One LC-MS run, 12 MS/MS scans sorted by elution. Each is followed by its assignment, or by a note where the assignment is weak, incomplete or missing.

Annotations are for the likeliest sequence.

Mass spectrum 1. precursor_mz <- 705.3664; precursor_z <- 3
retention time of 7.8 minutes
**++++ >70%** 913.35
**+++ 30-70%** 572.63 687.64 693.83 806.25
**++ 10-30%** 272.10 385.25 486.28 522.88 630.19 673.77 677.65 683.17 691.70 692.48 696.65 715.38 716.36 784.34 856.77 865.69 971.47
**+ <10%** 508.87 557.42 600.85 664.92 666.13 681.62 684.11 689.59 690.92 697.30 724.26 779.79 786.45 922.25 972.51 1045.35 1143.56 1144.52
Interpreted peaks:
  272.10 y2
  385.25 y3
  486.28 y4
  557.42 y5
  715.38 y7
  786.45 y8
  971.47 y10
  630.19 b5
  784.34 b7
  522.88 b9++
  1143.56 b10
  572.63 b10++
  600.85 b11++
  664.92 b12++
  779.79 b15++
  865.69 b17++
  922.25 b18++
  697.30 y7-H2O
  806.25 b16-H2O++
  856.77 y18++ or b17-H2O++
  716.36 y7 13C
  972.51 y10 13C
Top candidate: [+229.1629]-N[+0.9840]GNGGPGPYVGQAGTATLPR
P(correct): 0.65
Runners-up: [+229.1629]-NGN[+0.9840]GGPGPYVGQAGTATLPR 0.30
The peaks do not settle the modification site.

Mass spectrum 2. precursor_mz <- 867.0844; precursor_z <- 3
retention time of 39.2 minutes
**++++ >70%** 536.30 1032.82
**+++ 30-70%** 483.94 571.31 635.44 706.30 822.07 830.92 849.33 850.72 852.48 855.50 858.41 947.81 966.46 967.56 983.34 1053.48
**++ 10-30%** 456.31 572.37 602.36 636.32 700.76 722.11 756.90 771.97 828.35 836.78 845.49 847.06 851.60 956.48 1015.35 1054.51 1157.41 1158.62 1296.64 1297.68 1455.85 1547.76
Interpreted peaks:
  536.30 y2
  635.44 y3
  706.30 y4
  966.46 y6
  483.94 y6++
  1053.48 y7
  722.11 y11++
  1015.35 y16++
  456.31 b2
  571.31 b3
  828.35 b5
  1157.41 b8
  947.81 b15++
  983.34 b16++
  1032.82 b17++
  636.32 y3 13C
  967.56 y6 13C
  1054.51 y7 13C
Top candidate: [+229.1629]-LLDPC[+57.0215]SQNN[+0.9840]GGC[+57.0215]SPYAVC[+57.0215]K[+229.1629]
P(correct): 0.55
Runners-up: [+229.1629]-LLDPC[+57.0215]SQN[+0.9840]NGGC[+57.0215]SPYAVC[+57.0215]K[+229.1629] 0.15; [+229.1629]-LLDPC[+57.0215]SQ[+0.9840]NNGGC[+57.0215]SPYAVC[+57.0215]K[+229.1629] 0.05
The peaks do not settle the modification site.

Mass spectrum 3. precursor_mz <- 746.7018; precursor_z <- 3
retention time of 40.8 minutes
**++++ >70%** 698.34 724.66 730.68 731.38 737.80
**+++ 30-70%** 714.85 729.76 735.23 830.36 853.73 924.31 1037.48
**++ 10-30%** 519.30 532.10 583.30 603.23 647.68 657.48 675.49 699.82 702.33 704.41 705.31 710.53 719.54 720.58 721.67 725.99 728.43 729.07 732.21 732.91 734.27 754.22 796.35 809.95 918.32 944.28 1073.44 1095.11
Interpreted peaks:
  532.10 y4
  603.23 y5
  731.38 y6
  830.36 y7
  944.28 y8
  1073.44 y9
  698.34 b4
  924.31 b6
  1037.48 b7
  583.30 b8++
  647.68 b9++
  705.31 b10++
  754.22 b11++
  853.73 b13++
  918.32 b14++
  732.21 y6 13C
Top candidate: [+229.1629]-MSSYPEIQENVQAEIDR
P(correct): 0.99
Formula: C92[13C]4H153N24[15N]O34S
Matched intensity: 42%
Taxon: Mus musculus

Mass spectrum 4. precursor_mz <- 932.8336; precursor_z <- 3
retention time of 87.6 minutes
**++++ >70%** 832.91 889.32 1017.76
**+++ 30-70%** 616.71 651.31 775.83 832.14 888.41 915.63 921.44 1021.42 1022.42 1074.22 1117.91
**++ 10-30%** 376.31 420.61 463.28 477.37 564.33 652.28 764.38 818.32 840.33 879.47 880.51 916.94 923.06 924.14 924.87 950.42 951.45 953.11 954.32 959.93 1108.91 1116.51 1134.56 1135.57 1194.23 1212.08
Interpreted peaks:
  376.31 y1
  463.28 y2
  564.33 y3
  651.31 y4
  764.38 y5
  879.47 y6
  950.42 y7
  1021.42 y8
  1134.56 y9
  840.33 b6
  420.61 b6++
  477.37 b7++
  1116.51 b8
  616.71 b9++
  775.83 b12++
  832.14 b13++
  888.41 b14++
  924.14 b15++
  959.93 b16++
Top candidate: [+229.1629]-VSTEGHLYN[+0.9840]GFNIIAADLSTSK[+229.1629]
P(correct): 0.85
Runners-up: [+229.1629]-VSTEGHLYNGFN[+0.9840]IIAADLSTSK[+229.1629] 0.05
The peaks do not settle the modification site.
Formula: C119[13C]8H200N28[15N]2O40
Matched intensity: 41%
Taxon: Mus musculus

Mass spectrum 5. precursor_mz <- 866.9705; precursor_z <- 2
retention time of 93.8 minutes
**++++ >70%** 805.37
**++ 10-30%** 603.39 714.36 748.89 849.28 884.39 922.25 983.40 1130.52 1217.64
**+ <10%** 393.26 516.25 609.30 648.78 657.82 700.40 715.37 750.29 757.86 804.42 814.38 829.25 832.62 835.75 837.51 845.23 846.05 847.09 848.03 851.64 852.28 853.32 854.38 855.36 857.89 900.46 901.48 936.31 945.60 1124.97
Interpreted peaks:
  516.25 y5
  603.39 y6
  750.29 y7
  849.28 y8
  884.39 b6
  983.40 b7
  1130.52 b8
  1217.64 b9
  857.89 p-H2O++
Top candidate: [+229.1629]-NPDTNIVFSPLSIS
P(correct): 0.90
Formula: C75[13C]4H126N17[15N]O25
Matched intensity: 29%

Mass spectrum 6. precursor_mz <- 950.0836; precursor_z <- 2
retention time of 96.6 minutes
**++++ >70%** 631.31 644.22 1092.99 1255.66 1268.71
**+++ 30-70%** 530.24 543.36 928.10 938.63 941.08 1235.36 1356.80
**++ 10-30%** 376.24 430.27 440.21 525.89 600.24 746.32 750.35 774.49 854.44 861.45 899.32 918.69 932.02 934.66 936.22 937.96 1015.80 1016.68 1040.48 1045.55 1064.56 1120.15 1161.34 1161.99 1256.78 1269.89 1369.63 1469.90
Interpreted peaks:
  376.24 y1
  530.24 y3
  631.31 y4
  746.32 y5
  1045.55 y8
  1255.66 y10
  1356.80 y11
  1469.90 y12
  430.27 b2
  543.36 b3
  644.22 b4
  854.44 b6
  1040.48 b8
  1268.71 b10
  1369.63 b11
  941.08 p-H2O++
  1256.78 y10 13C
  1269.89 b10 13C
Top candidate: [+229.1629]-SILTPLVSLDTPGK[+229.1629]
P(correct): 0.99
Formula: C81[13C]8H153N17[15N]2O25
Matched intensity: 57%
Taxon: Mus musculus

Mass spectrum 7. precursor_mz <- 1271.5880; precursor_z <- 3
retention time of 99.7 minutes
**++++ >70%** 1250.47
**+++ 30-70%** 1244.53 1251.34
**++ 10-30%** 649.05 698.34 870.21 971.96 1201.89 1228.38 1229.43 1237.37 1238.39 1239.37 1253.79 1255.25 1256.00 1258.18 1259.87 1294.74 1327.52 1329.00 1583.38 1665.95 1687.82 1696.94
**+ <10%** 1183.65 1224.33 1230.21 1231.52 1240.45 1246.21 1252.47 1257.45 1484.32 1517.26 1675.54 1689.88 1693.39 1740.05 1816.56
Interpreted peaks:
  698.34 y4
  649.05 b4
  1687.82 b13
  1689.88 b27++
Top candidate: [+229.1629]-QAGYPFTEDMNGFQQEGFGWMDM[+15.9949]TVHQGK[+229.1629] picked at isotope +2
P(correct): 0.30
Runners-up: [+229.1629]-QAGYPFTEDMNGFQQEGFGWM[+15.9949]DMTVHQGK[+229.1629] picked at isotope +2 0.25; [+229.1629]-QAGYPFTEDM[+15.9949]NGFQQEGFGWMDMTVHQGK[+229.1629] picked at isotope +2 0.05
The peaks do not settle the modification site.

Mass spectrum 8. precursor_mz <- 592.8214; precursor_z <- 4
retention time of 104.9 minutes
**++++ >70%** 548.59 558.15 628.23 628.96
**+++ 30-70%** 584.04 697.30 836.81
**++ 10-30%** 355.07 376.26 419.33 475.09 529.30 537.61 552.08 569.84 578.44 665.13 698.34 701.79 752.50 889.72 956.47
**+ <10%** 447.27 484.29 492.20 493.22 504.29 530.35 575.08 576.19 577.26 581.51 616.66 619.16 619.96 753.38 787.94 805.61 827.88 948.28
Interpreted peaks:
  376.26 y1
  447.27 y2
  504.29 y3
  628.23 y10++
  701.79 y11++
  752.50 y12++
  787.94 y13++
  836.81 y14++
  529.30 b2
  697.30 b4
  805.61 b12++
  889.72 b14++
  530.35 b2 13C
  698.34 b4 13C
Top candidate: [+229.1629]-WLPAPATFPVYDPASGAK[+229.1629] with a sodium ion in place of a proton (+21.982 Da); the site is not settled
P(correct): 0.90
Taxon: Mus musculus

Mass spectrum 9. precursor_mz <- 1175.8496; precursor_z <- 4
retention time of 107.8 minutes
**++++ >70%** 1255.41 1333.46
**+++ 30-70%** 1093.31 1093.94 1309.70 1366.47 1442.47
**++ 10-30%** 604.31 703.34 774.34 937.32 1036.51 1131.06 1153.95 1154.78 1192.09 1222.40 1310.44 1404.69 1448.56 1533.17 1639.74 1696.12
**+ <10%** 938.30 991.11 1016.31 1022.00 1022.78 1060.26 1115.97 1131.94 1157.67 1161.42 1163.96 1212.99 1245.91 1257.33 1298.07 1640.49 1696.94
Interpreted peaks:
  604.31 y3
  703.34 y4
  774.34 y5
  937.32 y6
  1036.51 y7
  1309.70 y9
  1333.46 b21++
  1533.17 b25++
  1060.26 b26+++
  1639.74 b27++
  1093.31 b27+++
  1696.12 b28++
  1131.06 b28+++
  1404.69 y10-H2O
  938.30 y6 13C
Top candidate: [+229.1629]-VPTHIVDYSEAEQSDEQLHQEISQANVIC[+57.0215]IVYAVNNK[+229.1629] picked at isotope +1
P(correct): 0.80

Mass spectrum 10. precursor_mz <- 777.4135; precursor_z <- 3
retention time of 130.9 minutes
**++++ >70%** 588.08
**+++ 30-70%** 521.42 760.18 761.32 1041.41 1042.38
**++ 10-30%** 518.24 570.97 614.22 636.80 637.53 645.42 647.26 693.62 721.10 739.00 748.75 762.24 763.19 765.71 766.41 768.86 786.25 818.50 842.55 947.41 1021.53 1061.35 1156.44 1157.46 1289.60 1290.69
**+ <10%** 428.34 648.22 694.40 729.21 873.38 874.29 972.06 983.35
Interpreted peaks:
  518.24 y4
  647.26 y5
  760.18 y6
  873.38 y7
  1041.41 y9
  521.42 y9++
  1156.44 y10
  614.22 b3
  818.50 b5
  947.41 b6
  1061.35 b7
  1289.60 b9
  645.42 b9++
  693.62 b10++
  729.21 b11++
  842.55 b13++
  648.22 y5 13C
Top candidate: [+229.1629]-VVWFGENLDPAILEEVDR
P(correct): 0.99
Formula: C104[13C]4H165N24[15N]O32
Matched intensity: 41%
Taxon: Mus musculus

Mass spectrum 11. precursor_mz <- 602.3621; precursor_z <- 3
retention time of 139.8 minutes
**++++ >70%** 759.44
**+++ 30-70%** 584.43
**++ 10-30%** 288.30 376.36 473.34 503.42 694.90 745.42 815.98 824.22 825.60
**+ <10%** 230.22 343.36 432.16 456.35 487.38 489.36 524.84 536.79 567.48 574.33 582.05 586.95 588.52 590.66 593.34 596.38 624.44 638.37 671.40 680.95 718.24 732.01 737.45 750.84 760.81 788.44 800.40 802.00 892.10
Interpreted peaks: nothing assigned
Top candidate: unidentified

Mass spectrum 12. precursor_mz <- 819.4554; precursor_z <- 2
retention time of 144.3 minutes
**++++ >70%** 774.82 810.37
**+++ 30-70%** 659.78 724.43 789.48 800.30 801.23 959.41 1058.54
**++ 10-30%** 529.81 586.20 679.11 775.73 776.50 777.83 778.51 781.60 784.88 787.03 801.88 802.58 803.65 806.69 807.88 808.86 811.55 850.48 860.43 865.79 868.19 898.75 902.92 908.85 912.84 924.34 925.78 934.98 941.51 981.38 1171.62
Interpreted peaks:
  679.11 y6
  778.51 y7
  789.48 b5
  860.43 b6
  959.41 b7
  1058.54 b8
  1171.62 b9
  941.51 b7-H2O
  810.37 p-H2O++
Top candidate: [+229.1629]-TVMDLAVVLFETA
P(correct): 0.90
Formula: C72[13C]4H125N14[15N]O22S
Matched intensity: 27%
Taxon: Mus musculus

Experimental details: Species: Mus musculus. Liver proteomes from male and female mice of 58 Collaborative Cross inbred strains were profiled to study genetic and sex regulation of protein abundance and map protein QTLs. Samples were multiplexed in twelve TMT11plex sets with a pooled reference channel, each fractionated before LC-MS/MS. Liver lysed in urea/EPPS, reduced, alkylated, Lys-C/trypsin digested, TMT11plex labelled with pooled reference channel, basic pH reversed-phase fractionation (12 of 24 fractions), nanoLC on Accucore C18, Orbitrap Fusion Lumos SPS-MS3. Sample conditions: material: liver; strain: Collaborative Cross inbred strains (mixed); mixed: 10 Collaborative Cross mice of both sexes plus pooled reference channel. Peptides were generated by digestion with trypsin. Fragmentation: CID; instrument: Orbitrap Fusion Lumos. Low-resolution MS/MS; allow 0.5 m/z on fragment masses.